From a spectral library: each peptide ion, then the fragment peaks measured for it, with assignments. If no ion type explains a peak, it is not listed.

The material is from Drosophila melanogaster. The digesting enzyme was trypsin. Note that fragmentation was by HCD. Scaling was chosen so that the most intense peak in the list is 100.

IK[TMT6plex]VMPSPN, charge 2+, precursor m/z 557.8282
(230.114,100%) y2
(230.170,52%) intact tag
(570.419,45%) b3
(471.351,40%) b2
(701.460,26%) b4
(213.087,17%) y2-NH3
(673.465,12%) a4
(542.424,11%) a3
(133.061,10%) y1
(857.550,7%) a6
(317.146,6%) y3
(885.545,4%) b6
(867.535,3%) b6-H2O
(443.356,3%) a2
(414.200,2%) y4
(528.210,2%) y5-NH3
Confidence: confident

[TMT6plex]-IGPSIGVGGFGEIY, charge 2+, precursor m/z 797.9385
(120.081,100%) imm F
(754.465,74%) b6
(230.170,58%) intact tag
(343.254,49%) b1
(584.361,36%) b4
(669.450,29%) a5
(400.276,29%) b2
(136.076,24%) imm Y
(187.071,22%) internal GE
(967.583,19%) b9
(177.102,17%) internal GF-CO
(566.351,16%) b4-H2O
(910.556,16%) b8
(697.444,15%) b5
(556.365,14%) a4
(205.097,13%) internal GF
(736.454,13%) b6-H2O
(853.534,13%) b7
(825.538,12%) a7
(182.081,11%) y1
Confidence: confident

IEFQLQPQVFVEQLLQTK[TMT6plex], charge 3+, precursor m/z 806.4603
(120.081,100%) imm F
(477.325,83%) y2
(226.119,69%) internal QP
(605.384,65%) y3
(718.469,64%) y4
(376.277,61%) y1
(243.135,52%) b2
(325.188,44%) internal PQV
(276.135,35%) internal FQ
(230.171,33%) intact tag
(242.151,21%) internal QL
(215.139,21%) a2
(831.553,20%) y5
(518.262,20%) b4
(240.098,18%) internal EQ-H2O
(759.406,18%) b6
(219.150,18%) internal VF-CO
(588.355,17%) y3-NH3
(472.257,17%) internal PQVF
(247.145,14%) internal VF
(259.108,14%) internal EF-H2O
(277.119,13%) internal EF
(258.109,13%) internal EQ
(214.156,13%) internal QL-CO
(631.348,12%) b5
(405.178,12%) internal EFQ
(387.167,12%) internal EFQ-H2O
(353.183,12%) internal EQL-H2O
(198.124,12%) internal QP-CO
(1088.658,10%) y7
(587.373,10%) y3-H2O
(199.181,9%) internal LL-CO
(371.193,8%) internal EQL
(389.219,8%) internal FQL
(201.124,8%) internal VE-CO
(370.210,8%) internal QLQ
(229.119,7%) internal VE
(357.177,7%) internal VEQ
(228.135,7%) internal QV
(225.124,7%) b2-H2O
(390.203,6%) b3
(959.612,6%) y6
(700.371,6%) internal PQVFVE
(500.252,6%) b4-H2O
(700.458,6%) y4-H2O
(942.588,6%) y6-NH3
(200.140,5%) internal QV-CO
(504.248,5%) internal FVEQ
(984.520,5%) b8
(339.204,5%) internal LQP
(517.279,5%) internal FQLQ
(459.315,5%) y2-H2O
(227.176,5%) internal LL
(1083.587,5%) b9
(571.327,5%) internal PQVFV
(376.188,4%) internal FVE
Confidence: confident

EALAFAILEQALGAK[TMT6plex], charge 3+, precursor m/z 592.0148
(120.081,100%) imm F
(504.336,52%) y3
(376.276,24%) y1
(230.171,22%) intact tag
(617.420,20%) y4
(716.396,17%) b7
(829.481,16%) b8
(447.314,13%) y2
(201.088,12%) b2
(296.161,11%) b3-H2O
(371.193,10%) internal LEQ
(311.136,10%) internal EQA-H2O
(603.315,9%) b6
(688.458,9%) y5
(242.150,8%) internal ALG
(173.093,8%) a2
(442.231,8%) internal LEQA
(367.199,8%) b4-H2O
(585.303,8%) b6-H2O
(329.146,7%) internal EQA
(514.267,6%) b5-H2O
(945.563,6%) y7
(332.197,6%) internal LAF
(183.077,5%) b2-H2O
(290.151,5%) internal AFA
(403.233,4%) internal ALAF
(298.213,4%) internal AIL
(353.184,4%) internal LEQ-H2O
(532.279,4%) b5
(314.171,4%) b3
(313.188,3%) internal QAL
Confidence: confident